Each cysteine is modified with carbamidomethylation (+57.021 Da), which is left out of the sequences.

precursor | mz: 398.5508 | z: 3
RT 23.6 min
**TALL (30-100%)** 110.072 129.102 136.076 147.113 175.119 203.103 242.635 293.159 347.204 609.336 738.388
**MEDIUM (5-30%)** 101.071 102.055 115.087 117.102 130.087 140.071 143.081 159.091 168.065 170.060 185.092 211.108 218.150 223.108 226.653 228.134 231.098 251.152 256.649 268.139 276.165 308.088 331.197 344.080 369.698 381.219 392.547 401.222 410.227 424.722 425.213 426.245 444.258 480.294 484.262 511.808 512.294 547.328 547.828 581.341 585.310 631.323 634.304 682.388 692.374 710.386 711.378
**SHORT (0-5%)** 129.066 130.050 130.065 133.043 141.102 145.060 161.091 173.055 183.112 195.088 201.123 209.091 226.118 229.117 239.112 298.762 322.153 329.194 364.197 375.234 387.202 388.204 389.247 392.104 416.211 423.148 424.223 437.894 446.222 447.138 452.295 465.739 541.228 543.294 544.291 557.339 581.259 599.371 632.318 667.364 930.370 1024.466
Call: (-17.03)-QRLVETHATR
Assignment confidence: 99%
Other candidates: none
Mods: cyclisation to pyroglutamate on the N-terminus
Molecular formula: C50H84N18O16
Error: -0.6 ppm
Neutral mass: 1192.631 Da
Residues whose order the peaks leave open: Q1-R2, L3-V4
Peaks accounted for:
imm Q	101.07
imm E	102.06
imm H	110.07
y1	175.12
y4(2+)	242.64
b2	268.14
y2	276.17
y5(2+)	293.16
y3-H2O	329.19
y3	347.20
b3-NH3	364.20
precursor-H2O(3+)	392.55
b7(2+)	424.22
a4	452.30
b4	480.29
y4	484.26
a5	581.34
y5	585.31
b5	609.34
a6	682.39
b6-H2O	692.37
b6	710.39

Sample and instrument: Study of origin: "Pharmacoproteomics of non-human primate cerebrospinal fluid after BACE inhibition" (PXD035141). Taxon: Macaca mulatta. Conditions of this sample: material: cerebrospinal fluid. Proteins were cut into peptides with trypsin. Acquisition details: instrument Q Exactive, fragmentation HCD.